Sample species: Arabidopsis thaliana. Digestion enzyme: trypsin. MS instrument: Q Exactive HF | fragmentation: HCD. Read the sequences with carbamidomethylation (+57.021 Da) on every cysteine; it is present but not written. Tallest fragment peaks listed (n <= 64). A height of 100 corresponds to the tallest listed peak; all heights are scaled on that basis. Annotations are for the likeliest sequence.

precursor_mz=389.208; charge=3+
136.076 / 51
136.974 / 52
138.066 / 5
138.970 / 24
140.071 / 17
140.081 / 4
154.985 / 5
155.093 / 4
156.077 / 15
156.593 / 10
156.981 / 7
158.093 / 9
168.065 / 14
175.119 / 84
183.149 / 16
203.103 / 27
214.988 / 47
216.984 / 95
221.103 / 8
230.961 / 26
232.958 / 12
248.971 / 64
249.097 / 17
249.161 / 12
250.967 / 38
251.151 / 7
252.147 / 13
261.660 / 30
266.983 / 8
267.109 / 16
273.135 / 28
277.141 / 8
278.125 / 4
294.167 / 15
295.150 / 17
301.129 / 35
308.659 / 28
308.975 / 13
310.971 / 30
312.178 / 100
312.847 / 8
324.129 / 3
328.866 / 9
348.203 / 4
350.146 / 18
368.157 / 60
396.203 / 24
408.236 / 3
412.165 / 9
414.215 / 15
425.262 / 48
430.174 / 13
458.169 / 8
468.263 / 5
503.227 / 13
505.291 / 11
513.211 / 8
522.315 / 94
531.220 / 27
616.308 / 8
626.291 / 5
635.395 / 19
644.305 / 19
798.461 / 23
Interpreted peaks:
y1 +R: 175.119
y2 +H: 312.178
y2++: 156.593
y3 +I: 425.262
y4 +P: 522.315
y4++: 261.660
y5 +L: 635.395
y6 +Y: 798.461
y7++ +H: 468.263
b3 +TEH: 368.157
b4 +Y: 531.220
b5 +L: 644.305
y1-NH3: 158.093
y2-H2O: 294.167
y2-NH3: 295.150
y3-NH3: 408.236
y4-NH3: 505.291
b3-H2O: 350.146
b4-H2O: 513.211
b5-H2O: 626.291
a2: 203.103
a4: 503.227
a5: 616.308
EH-H2O internal: 249.097
IH internal: 251.151
EH internal: 267.109
HY-CO internal: 273.135
HY internal: 301.129
PIH internal: 348.203
EHY-H2O internal: 412.165
HYL internal: 414.215
EHY internal: 430.174
Imm-Y: 136.076
Best candidate: TEHYLPIHR, 0.99
Formula: C53H80N16O14
Monoisotopic mass: 1164.6040 Da
Intensity explained: 58%
Stretches of unproven order: T1-E2